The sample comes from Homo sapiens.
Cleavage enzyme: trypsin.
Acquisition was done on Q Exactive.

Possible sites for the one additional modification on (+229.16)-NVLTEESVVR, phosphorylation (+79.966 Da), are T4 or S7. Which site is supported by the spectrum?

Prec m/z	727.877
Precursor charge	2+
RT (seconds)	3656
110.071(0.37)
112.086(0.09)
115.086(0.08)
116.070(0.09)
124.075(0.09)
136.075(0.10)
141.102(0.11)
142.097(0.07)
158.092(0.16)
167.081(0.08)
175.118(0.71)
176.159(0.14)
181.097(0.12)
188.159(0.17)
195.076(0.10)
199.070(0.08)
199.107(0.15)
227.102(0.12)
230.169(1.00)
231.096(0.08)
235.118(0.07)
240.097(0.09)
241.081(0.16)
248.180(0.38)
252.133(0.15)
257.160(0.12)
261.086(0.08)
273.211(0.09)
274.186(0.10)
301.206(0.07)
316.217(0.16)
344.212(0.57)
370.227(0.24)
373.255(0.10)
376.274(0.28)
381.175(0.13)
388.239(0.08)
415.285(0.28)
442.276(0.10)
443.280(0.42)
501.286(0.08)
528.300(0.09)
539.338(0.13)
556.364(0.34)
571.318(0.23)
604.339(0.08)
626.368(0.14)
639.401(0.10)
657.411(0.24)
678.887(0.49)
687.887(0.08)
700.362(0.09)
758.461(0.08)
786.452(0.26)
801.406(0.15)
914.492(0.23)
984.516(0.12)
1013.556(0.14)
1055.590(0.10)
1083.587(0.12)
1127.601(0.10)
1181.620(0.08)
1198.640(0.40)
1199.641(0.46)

The modification sits at S7, so the peptide is (+229.16)-NVLTEES(+79.97)VVR. Fits S7, not T4: b4+ at 657.411 and b5+ at 786.452.

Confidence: confident, 99%
Fragment ions: imm R-NH3 at 112.09; y1-NH3+ at 158.09; y1+ at 175.12; cleaved tag at 230.17; int. TE at 231.10; y2-NH3+ at 257.16; y2+ at 274.19; a1+ at 316.22; b1+ at 344.21; y3+ at 373.26; a2+ at 415.29; y4-H3PO4+ at 442.28; b2+ at 443.28; b3-NH3+ at 539.34; b3+ at 556.36; y5-H3PO4+ at 571.32; b4-H2O+ at 639.40; b4+ at 657.41; parent-H3PO4++ at 678.89; y6-H3PO4+ at 700.36; a5+ at 758.46; b5+ at 786.45; y7-H3PO4+ at 801.41; y8-H3PO4+ at 914.49; b7-H3PO4+ at 984.52; y9-H3PO4+ at 1013.56; b8-H3PO4+ at 1083.59